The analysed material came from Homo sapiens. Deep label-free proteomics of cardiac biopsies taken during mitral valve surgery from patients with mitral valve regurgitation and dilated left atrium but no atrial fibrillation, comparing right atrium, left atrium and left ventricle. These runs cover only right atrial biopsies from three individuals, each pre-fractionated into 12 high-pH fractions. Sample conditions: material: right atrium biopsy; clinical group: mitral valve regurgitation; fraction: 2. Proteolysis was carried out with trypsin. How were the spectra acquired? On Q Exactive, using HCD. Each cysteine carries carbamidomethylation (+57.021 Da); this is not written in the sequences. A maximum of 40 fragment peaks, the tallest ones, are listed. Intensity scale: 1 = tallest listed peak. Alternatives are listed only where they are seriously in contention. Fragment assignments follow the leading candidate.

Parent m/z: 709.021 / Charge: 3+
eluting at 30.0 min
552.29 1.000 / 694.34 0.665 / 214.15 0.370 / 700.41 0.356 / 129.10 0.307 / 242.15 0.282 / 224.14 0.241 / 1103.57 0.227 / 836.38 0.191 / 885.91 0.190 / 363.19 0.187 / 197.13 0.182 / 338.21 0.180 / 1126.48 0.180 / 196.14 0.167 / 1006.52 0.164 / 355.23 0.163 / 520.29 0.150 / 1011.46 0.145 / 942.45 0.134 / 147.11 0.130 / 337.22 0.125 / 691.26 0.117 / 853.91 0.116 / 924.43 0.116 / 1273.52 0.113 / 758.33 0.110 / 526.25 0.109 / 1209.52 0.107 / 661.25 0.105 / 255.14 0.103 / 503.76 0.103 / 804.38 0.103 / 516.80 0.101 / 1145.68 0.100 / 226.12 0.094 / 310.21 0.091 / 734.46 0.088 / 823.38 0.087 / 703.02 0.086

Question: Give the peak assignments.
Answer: 129.10 y1-H2O, 147.11 y1, 214.15 a2, 224.14 b2-H2O, 242.15 b2, 337.22 b3-H2O, 338.21 b3-NH3, 355.23 b3, 363.19 y3, 526.25 y4, 694.34 y6, 703.02 p-H2O+++, 758.33 y13++, 804.38 y15-CH4SO++, 823.38 y7, 836.38 y15++, 853.91 y16-CH4SO++, 885.91 y16++, 924.43 y8, 942.45 y17++, 1011.46 y9, 1126.48 y10, 1209.52 y11-CH4SO, 1273.52 y11

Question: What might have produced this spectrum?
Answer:
1. QLIVGVNKM(+15.99)DSTEPAYSEK | firm